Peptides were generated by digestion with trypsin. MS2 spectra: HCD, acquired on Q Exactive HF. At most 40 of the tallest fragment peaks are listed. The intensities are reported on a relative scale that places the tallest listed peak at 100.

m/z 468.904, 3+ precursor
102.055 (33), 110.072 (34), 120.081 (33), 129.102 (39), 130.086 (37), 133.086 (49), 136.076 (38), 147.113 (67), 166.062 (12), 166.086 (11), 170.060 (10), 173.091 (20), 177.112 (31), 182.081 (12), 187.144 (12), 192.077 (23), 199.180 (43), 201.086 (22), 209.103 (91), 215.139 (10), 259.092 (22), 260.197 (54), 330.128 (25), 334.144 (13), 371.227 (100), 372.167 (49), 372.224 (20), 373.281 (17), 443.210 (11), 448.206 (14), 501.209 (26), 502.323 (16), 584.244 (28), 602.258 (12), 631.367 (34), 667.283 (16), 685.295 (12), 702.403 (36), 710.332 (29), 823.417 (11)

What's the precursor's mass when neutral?
Multiplying (m/z − 1.00728) by 3 gives a neutral mass of 1403.690 Da.

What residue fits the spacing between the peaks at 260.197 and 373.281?
The observed gap, 113.084, agrees with the residue mass of leucine or isoleucine (L/I), 113.084.

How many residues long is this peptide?
It contains 12 residues.

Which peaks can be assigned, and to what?
| m/z | ion |
|---|---|
| 147.113 | y1 +K |
| 260.197 | y2 +L |
| 373.281 | y3 +I |
| 187.144 | y3^2 |
| 502.323 | y4 +E |
| 631.367 | y5 +E |
| 702.403 | y6 +A |
| 209.103 | b2 +AH |
| 372.167 | b3 +Y |
| 501.209 | b4 +E |
| 602.258 | b5 +T |
| 129.102 | y1-18 |
| 130.086 | y1-17 |
| 584.244 | b5-18 |
| 685.295 | b6-18 |
| 173.091 | internal-TA |
| 201.086 | internal-AE |
| 259.092 | internal-EE |
| 330.128 | internal-AEE |
| 443.210 | internal-AEEI |
| 102.055 | imm E |
| 110.072 | imm H |
| 136.076 | imm Y |

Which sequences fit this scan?
AHYETTAEEILK, confident, 99%

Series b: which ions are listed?
b2, b3, b4 and b5.

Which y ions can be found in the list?
y1, y2, y3, y4, y5 and y6.